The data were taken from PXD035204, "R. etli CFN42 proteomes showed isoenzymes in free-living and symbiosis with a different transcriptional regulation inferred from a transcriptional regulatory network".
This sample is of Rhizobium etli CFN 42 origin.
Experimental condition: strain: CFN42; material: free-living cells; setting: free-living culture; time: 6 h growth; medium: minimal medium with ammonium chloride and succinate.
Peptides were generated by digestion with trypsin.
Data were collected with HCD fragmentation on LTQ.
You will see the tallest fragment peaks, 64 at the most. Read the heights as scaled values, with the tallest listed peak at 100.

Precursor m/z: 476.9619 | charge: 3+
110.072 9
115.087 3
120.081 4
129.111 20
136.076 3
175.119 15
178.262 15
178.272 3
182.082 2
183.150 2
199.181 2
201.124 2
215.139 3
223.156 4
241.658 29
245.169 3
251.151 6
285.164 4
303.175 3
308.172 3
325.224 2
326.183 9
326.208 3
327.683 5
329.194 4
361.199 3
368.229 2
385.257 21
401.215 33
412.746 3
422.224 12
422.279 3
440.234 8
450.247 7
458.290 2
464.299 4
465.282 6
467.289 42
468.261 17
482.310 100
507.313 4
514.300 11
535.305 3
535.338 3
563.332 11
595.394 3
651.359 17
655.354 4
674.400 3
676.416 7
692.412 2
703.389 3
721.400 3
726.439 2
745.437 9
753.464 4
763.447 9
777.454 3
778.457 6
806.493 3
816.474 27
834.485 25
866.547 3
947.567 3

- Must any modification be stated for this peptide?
  No, there is none to report.

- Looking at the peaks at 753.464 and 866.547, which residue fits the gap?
  They sit 113.083 apart, and that matches leucine or isoleucine (L/I) (residue mass 113.084).

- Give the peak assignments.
  110.072: imm. H | 115.087: a2 | 175.119: y1 | 201.124: int. LS | 223.156: int. LH-CO | 241.658: y4²⁺ | 251.151: int. LH | 308.172: int. GLH | 368.229: y3-NH3 | 385.257: y3 | 450.247: b5 | 464.299: y4-H2O | 465.282: y4-NH3 | 482.310: y4 | 535.338: a6 | 563.332: b6 | 595.394: y5 | 676.416: b7 | 745.437: b8-H2O | 753.464: y7 | 763.447: b8 | 806.493: a9 | 816.474: b9-H2O | 834.485: b9 | 866.547: y8 | 947.567: b10

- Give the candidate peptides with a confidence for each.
  AAGLHILSAIPPLR - very strong

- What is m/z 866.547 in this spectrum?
  Peak m/z 866.547 -> y8: the last 8 residues (LSAIPPLR), charge 1+.

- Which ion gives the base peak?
  m/z 482.310 = y4; the last 4 residues (PPLR), charge 1+.

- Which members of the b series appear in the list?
  b5, b6, b7, b8, b9 and b10.